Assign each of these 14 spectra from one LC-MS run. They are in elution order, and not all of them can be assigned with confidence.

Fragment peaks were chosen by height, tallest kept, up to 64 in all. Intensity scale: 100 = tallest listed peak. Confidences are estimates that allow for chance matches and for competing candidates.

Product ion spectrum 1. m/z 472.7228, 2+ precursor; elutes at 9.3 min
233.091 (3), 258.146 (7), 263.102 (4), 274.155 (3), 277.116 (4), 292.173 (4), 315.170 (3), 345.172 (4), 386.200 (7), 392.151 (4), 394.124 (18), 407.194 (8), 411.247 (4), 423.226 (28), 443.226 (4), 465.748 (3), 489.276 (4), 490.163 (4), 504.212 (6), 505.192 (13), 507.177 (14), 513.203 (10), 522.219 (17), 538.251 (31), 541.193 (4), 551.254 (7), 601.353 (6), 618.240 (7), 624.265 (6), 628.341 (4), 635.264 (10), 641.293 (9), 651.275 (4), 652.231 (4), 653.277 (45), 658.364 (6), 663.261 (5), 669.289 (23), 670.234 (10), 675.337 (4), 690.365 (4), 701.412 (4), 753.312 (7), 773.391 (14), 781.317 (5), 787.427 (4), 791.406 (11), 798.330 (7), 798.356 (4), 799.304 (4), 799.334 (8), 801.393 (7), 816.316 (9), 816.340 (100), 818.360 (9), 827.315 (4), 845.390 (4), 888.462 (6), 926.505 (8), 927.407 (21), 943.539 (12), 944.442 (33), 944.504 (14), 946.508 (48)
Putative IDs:
1. KYDDFEK (strong)
Molecular formula: C43H61N9O15; Calculated monoisotopic mass: 943.4287 Da; Mass error: +2.5 ppm; Bond coverage: 6 of 6
Ion assignments:
| m/z | ion |
|---|---|
| 258.15 | y2-H2O |
| 263.10 | int DF |
| 274.16 | b2-H2O |
| 277.12 | int FE |
| 394.12 | int YDD |
| 407.19 | b3 |
| 423.23 | y3 |
| 504.21 | b4-H2O |
| 505.19 | b4-NH3 |
| 522.22 | b4 |
| 538.25 | y4 |
| 541.19 | int YDDF |
| 635.26 | y5-H2O |
| 641.29 | a5 |
| 651.28 | b5-H2O |
| 653.28 | y5 |
| 669.29 | b5 |
| 798.33 | b6 |
| 816.34 | y6 |
| 944.44 | precursor |

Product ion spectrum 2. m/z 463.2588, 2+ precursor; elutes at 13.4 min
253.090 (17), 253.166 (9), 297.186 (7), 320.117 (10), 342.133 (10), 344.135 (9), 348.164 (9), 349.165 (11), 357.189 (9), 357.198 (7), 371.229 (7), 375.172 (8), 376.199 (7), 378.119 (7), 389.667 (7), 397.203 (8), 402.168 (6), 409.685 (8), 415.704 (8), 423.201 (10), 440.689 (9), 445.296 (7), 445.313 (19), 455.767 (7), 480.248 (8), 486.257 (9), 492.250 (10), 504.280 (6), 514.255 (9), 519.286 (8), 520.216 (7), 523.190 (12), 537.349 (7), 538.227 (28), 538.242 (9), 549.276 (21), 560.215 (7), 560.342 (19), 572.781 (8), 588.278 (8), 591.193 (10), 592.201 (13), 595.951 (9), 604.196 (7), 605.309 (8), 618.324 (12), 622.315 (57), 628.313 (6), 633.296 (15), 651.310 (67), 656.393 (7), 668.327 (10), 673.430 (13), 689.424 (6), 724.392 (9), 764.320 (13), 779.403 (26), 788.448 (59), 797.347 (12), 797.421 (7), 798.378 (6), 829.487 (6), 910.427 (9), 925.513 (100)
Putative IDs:
1. HDLDVAKK (strong)
Molecular formula: C40H68N12O13; Calculated monoisotopic mass: 924.5029 Da; Mass error: +0.2 ppm; Bond coverage: 6 of 7
Ion assignments:
| m/z | ion |
|---|---|
| 253.09 | b2 |
| 348.16 | b3-H2O |
| 445.31 | y4 |
| 560.34 | y5 |
| 633.30 | b6-H2O |
| 651.31 | b6 |
| 656.39 | y6-NH3 |
| 673.43 | y6 |
| 779.40 | b7 |
| 788.45 | y7 |
| 925.51 | precursor |

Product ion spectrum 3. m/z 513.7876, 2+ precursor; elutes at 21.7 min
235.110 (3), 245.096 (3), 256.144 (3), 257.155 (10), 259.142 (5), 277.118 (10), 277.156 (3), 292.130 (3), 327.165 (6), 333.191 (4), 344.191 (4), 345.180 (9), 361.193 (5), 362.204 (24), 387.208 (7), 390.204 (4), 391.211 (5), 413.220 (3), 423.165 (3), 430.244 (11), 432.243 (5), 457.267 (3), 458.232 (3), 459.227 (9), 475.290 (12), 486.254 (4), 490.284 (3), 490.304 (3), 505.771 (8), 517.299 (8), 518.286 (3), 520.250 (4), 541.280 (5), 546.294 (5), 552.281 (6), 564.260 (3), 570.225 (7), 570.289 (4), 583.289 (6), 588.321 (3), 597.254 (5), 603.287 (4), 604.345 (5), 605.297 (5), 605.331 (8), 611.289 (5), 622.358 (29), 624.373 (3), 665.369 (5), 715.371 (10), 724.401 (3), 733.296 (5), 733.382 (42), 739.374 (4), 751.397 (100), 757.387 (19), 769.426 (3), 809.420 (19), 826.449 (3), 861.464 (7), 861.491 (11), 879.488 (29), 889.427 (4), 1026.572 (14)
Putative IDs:
1. FKEFLSQK (strong)
Molecular formula: C49H75N11O13; Calculated monoisotopic mass: 1025.5546 Da; Mass error: +5.9 ppm; Bond coverage: 5 of 7
Ion assignments:
| m/z | ion |
|---|---|
| 259.14 | b2-NH3 |
| 277.12 | int EF |
| 333.19 | b5++ |
| 344.19 | y3-H2O |
| 345.18 | y3-NH3 |
| 362.20 | y3 |
| 387.21 | b3-H2O |
| 390.20 | int EFL |
| 475.29 | y4 |
| 552.28 | b4 |
| 604.35 | y5-H2O |
| 605.33 | y5-NH3 |
| 622.36 | y5 |
| 665.37 | b5 |
| 733.38 | y6-H2O |
| 751.40 | y6 |
| 861.49 | y7-H2O |
| 879.49 | y7 |

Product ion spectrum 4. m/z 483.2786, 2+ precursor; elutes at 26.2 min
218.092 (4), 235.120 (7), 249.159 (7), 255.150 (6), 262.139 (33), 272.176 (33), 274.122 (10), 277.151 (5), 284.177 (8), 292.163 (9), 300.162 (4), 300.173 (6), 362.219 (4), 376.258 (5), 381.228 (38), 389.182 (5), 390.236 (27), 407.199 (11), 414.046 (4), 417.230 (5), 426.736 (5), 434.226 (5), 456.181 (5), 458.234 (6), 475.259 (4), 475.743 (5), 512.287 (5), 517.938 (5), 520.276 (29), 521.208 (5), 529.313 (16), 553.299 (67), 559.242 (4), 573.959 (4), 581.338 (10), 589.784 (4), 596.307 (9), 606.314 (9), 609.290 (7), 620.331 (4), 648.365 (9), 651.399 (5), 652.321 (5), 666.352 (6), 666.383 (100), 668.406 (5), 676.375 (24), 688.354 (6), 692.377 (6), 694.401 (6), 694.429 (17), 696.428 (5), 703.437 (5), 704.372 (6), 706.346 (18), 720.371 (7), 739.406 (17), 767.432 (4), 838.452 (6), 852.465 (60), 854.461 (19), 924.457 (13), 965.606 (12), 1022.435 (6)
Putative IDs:
1. IWIYKDK (moderate)
Ion assignments:
| m/z | ion |
|---|---|
| 262.14 | y2 |
| 272.18 | a2 |
| 277.15 | y4++ |
| 300.17 | b2 |
| 390.24 | y3 |
| 426.74 | y6++ |
| 520.28 | int IYKD |
| 553.30 | y4 |
| 648.37 | y5-H2O |
| 666.38 | y5 |
| 852.47 | y6 |

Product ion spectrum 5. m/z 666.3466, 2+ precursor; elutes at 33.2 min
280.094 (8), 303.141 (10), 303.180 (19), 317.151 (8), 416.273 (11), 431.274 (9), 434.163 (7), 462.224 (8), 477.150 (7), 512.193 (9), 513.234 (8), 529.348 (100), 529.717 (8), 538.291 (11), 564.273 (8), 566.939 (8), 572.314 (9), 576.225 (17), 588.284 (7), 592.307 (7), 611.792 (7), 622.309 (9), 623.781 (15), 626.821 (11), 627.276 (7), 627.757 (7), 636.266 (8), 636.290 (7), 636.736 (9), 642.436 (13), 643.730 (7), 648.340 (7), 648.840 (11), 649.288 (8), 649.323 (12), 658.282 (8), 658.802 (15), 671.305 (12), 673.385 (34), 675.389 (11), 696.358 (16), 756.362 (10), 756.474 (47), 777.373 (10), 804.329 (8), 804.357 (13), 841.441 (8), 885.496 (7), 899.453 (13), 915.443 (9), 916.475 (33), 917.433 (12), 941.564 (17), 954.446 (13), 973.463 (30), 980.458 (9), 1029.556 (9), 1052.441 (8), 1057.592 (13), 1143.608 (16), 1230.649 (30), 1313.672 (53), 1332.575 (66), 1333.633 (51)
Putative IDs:
1. TSNLNEELGQVK (moderate)
Ion assignments:
| m/z | ion |
|---|---|
| 513.23 | b5-NH3 |
| 572.31 | y10++ |
| 673.39 | y6 |
| 899.45 | y8-NH3 |
| 916.48 | y8 |
| 1029.56 | y9 |
| 1143.61 | y10 |
| 1230.65 | y11 |

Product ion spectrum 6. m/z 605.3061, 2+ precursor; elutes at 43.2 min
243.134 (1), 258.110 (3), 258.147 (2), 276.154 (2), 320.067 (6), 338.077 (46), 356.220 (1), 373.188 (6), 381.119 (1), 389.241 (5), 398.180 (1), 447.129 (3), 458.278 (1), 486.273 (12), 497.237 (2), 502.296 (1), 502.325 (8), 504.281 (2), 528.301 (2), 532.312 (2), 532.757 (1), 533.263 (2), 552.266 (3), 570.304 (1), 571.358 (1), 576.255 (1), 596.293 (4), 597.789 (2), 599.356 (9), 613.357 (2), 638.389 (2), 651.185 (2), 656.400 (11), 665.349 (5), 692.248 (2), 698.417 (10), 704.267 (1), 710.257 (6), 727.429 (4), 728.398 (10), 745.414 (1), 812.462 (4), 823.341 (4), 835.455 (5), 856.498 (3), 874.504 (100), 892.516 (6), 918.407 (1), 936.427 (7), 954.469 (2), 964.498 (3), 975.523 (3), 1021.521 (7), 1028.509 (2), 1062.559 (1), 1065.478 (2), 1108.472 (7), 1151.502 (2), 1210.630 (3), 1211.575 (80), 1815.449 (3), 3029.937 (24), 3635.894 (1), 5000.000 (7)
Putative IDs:
1. STGEGIIEFEK (strong)
Molecular formula: C53H84N12O20; Calculated monoisotopic mass: 1208.5925 Da; Mass error: +4.3 ppm; Bond coverage: 6 of 10
Ion assignments:
| m/z | ion |
|---|---|
| 258.15 | y2-H2O |
| 276.15 | y2 |
| 552.27 | y4 |
| 596.29 | precursor-H2O++ |
| 665.35 | y5 |
| 835.46 | y7 |
| 964.50 | y8 |
| 1021.52 | y9 |

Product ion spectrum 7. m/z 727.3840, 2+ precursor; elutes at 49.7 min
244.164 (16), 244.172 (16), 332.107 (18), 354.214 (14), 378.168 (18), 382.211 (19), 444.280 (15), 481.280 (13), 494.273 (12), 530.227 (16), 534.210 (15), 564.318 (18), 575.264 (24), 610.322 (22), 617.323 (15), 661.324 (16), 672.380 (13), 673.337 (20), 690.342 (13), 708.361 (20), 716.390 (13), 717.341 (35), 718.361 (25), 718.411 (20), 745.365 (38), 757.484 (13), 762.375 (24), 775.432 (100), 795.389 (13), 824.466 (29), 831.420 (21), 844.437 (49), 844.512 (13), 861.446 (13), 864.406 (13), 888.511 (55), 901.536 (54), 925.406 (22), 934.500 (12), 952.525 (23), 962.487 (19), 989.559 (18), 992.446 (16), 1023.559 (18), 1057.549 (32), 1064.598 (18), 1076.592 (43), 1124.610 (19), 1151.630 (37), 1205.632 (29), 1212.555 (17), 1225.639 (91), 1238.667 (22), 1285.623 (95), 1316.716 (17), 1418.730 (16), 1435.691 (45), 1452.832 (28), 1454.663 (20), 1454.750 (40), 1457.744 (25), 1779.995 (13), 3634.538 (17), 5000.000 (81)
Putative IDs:
1. DIPANVVAVGNPC(+57.02)K (moderate)
Ion assignments:
| m/z | ion |
|---|---|
| 575.26 | y5 |
| 610.32 | b6 |
| 745.37 | y7 |
| 844.44 | y8 |
| 1057.55 | y10 |
| 1225.64 | y12 |

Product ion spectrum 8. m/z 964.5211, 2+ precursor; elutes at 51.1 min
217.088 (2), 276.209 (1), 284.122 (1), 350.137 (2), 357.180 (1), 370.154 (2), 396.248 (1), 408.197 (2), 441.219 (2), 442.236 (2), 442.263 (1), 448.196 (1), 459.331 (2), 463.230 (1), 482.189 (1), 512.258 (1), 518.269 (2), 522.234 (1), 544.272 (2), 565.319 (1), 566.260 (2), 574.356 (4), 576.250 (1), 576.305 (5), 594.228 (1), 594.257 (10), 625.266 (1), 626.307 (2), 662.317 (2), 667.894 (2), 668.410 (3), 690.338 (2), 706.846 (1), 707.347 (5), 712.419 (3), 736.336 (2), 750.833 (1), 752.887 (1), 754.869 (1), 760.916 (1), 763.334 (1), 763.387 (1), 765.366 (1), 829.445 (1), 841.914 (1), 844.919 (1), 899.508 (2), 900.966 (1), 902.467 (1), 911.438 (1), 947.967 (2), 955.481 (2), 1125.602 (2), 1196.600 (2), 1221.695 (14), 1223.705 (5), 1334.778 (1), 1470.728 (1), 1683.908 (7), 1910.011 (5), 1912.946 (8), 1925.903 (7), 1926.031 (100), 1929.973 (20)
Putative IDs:
1. MIYGELPRGTVHDALKK (moderate)
Ion assignments:
| m/z | ion |
|---|---|
| 408.20 | b3 |
| 459.33 | y4 |
| 566.26 | a5 |
| 574.36 | y5 |
| 576.25 | b5-H2O |
| 594.26 | b5 |
| 667.89 | y12++ |
| 707.35 | b6 |
| 760.92 | y14++ |
| 1221.70 | y11 |
| 1334.78 | y12 |
| 1683.91 | y15 |

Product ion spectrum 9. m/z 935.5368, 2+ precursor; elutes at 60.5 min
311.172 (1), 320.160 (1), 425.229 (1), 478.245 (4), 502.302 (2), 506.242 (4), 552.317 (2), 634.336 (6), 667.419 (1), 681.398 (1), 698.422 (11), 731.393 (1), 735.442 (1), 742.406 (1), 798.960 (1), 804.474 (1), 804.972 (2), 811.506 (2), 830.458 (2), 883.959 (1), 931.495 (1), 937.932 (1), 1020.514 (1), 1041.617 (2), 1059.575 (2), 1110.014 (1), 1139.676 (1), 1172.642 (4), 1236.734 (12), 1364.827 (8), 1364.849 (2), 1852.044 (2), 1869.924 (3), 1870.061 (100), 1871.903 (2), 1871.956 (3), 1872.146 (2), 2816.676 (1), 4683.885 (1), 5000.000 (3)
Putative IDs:
1. VYGWAPIKGVLPSNIQK (weak)
Ion assignments:
| m/z | ion |
|---|---|
| 320.16 | b3 |
| 478.25 | a4 |
| 502.30 | y4 |
| 506.24 | b4 |
| 804.47 | y15++ |
| 804.97 | y15++ iso1 |
| 1364.83 | y13 |
| 1870.06 | precursor |

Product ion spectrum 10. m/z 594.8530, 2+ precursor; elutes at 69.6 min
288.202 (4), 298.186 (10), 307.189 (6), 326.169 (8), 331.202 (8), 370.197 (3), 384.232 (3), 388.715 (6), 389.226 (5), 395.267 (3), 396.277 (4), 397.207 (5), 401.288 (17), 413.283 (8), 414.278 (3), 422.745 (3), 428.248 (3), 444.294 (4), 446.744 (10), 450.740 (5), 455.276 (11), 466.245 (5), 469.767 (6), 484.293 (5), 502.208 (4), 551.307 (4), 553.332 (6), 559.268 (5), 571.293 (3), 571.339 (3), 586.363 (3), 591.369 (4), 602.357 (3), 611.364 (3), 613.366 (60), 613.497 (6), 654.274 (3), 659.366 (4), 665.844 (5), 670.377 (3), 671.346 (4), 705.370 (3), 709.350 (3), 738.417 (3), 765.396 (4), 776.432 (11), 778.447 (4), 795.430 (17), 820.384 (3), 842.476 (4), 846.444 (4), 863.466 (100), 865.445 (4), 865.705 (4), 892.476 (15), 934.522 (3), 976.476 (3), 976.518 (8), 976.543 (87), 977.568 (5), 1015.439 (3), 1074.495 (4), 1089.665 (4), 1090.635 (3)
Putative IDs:
1. VIISYPDILR (strong)
Molecular formula: C56H93N13O15; Calculated monoisotopic mass: 1187.6914 Da; Mass error: +0.0 ppm; Bond coverage: 6 of 9
Ion assignments:
| m/z | ion |
|---|---|
| 288.20 | y2 |
| 298.19 | y5-H2O++ |
| 307.19 | y5++ |
| 326.17 | int PDI |
| 388.72 | y6++ |
| 395.27 | b4-H2O |
| 401.29 | y3 |
| 413.28 | b4 |
| 613.37 | y5 |
| 776.43 | y6 |
| 846.44 | y7-NH3 |
| 863.47 | y7 |
| 976.54 | y8 |

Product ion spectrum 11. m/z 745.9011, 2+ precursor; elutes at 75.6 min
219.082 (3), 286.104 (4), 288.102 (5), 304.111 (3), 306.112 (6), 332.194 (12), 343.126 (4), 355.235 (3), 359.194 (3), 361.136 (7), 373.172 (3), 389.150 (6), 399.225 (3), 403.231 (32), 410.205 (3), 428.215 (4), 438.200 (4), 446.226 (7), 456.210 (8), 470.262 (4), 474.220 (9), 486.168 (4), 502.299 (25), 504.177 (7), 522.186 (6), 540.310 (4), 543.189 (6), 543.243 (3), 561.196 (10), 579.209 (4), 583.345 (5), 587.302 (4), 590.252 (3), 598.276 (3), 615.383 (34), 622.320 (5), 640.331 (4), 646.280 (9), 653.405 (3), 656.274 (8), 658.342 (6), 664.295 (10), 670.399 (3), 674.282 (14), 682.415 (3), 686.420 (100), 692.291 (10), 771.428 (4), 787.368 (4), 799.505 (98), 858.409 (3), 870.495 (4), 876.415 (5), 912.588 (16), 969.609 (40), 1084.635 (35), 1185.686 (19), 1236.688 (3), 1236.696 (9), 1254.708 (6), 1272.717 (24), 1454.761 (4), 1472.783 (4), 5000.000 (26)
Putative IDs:
1. SLSTDGMLAIVAGQK (moderate)
Ion assignments:
| m/z | ion |
|---|---|
| 332.19 | y3 |
| 355.24 | int AIVA |
| 361.14 | int STDG |
| 403.23 | y4 |
| 502.30 | y5 |
| 543.24 | b6-H2O |
| 615.38 | y6 |
| 664.30 | a7 |
| 674.28 | b7-H2O |
| 686.42 | y7 |
| 692.29 | b7 |
| 787.37 | b8-H2O |
| 799.51 | y8 |
| 858.41 | b9-H2O |
| 876.42 | b9 |

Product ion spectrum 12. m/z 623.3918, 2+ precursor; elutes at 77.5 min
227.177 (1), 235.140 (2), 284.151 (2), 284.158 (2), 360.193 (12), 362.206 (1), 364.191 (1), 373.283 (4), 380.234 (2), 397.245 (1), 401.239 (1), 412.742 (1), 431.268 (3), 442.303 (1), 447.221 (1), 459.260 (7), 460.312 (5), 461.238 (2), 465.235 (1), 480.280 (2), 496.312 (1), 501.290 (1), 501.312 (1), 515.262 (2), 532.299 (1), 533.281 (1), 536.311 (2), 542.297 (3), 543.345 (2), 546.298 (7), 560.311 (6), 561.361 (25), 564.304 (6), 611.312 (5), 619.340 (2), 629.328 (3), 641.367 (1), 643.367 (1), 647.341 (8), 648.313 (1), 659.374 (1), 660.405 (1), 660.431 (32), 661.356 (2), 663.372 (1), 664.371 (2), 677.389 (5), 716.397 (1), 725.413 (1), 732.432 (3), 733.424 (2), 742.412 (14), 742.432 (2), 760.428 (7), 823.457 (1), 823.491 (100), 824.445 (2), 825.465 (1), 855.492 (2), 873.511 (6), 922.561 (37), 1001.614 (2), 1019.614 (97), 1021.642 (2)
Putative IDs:
1. LLPVYVTSLIK (strong)
Molecular formula: C61H104N12O15; Calculated monoisotopic mass: 1244.7744 Da; Mass error: -4.3 ppm; Bond coverage: 7 of 10
Ion assignments:
| m/z | ion |
|---|---|
| 227.18 | b2 |
| 360.19 | int PVY |
| 362.21 | int VYV |
| 373.28 | y3 |
| 401.24 | int VTSL |
| 442.30 | y4-H2O |
| 459.26 | int PVYV |
| 460.31 | y4 |
| 501.31 | y9-H2O++ |
| 543.35 | y5-H2O |
| 560.31 | int PVYVT |
| 561.36 | y5 |
| 647.34 | int PVYVTS |
| 660.43 | y6 |
| 823.49 | y7 |
| 855.49 | b8-H2O |
| 873.51 | b8 |
| 922.56 | y8 |
| 1001.61 | y9-H2O |
| 1019.61 | y9 |

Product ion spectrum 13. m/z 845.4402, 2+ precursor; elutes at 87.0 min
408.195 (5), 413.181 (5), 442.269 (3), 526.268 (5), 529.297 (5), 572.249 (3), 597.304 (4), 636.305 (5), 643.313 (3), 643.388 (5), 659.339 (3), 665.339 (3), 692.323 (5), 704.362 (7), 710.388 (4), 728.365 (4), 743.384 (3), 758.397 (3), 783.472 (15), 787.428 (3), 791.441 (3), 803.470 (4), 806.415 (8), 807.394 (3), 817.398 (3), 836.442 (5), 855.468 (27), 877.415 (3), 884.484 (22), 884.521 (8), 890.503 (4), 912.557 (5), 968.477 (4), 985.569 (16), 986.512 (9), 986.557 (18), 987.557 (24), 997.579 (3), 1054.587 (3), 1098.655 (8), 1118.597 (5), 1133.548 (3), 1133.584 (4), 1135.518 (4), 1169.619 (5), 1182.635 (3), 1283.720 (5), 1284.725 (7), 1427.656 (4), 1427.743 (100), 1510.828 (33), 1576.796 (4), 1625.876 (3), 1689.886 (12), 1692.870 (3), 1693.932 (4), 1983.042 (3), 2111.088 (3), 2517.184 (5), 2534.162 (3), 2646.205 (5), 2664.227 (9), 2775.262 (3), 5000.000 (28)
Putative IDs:
1. LSLDQFMPDIQINR (strong)
Molecular formula: C74H120N20O23S; Calculated monoisotopic mass: 1688.8556 Da; Mass error: +6.1 ppm; Bond coverage: 5 of 13
Ion assignments:
| m/z | ion |
|---|---|
| 643.39 | y5 |
| 704.36 | b6 |
| 817.40 | b7-H2O |
| 836.44 | precursor-H2O++ |
| 855.47 | y7 |
| 986.51 | y8 |
| 1133.58 | y9 |
| 1576.80 | y13 |

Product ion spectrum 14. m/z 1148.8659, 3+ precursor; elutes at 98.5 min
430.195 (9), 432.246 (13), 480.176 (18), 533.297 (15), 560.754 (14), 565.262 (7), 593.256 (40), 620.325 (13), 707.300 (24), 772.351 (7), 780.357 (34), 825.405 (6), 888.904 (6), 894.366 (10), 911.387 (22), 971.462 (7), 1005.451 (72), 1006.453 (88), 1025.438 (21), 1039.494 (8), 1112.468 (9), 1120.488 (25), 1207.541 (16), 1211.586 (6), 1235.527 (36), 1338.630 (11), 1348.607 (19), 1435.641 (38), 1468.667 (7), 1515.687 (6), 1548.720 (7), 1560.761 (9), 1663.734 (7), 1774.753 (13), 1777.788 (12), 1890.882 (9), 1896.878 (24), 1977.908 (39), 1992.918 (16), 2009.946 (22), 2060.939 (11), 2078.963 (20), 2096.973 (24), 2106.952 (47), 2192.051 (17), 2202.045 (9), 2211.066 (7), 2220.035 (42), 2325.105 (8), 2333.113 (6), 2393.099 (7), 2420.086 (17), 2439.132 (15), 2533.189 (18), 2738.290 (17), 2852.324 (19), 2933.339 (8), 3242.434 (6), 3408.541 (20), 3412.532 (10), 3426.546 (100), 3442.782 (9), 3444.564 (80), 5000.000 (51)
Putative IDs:
1. SNSEATISSPNYPSLYPSNSEC(+57.02)YYYIRGPK (very weak)
2. M(+15.99)YC(+57.02)TSSYEQQISHGSEYRLNHENTIPKR (very weak)
Another sequence also explains some of the peaks.
Ion assignments (best match):
| m/z | ion |
|---|---|
| 772.35 | b8-H2O |
| 1348.61 | b13 |
| 1435.64 | b14 |
| 1548.72 | b15 |
| 1896.88 | y15 |
| 1992.92 | b19-NH3 |
| 2009.95 | b19 |
| 2078.96 | b20-H2O |
| 2096.97 | b20 |

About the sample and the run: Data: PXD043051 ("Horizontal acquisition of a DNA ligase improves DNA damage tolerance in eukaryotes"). The origin of the sample is Adineta vaga. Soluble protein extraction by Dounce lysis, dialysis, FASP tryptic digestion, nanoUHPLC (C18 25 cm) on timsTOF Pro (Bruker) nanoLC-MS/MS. Conditions of this sample: material: whole animal soluble protein extract. The peptides result from digestion with trypsin. Acquisition was done on timsTOF Pro.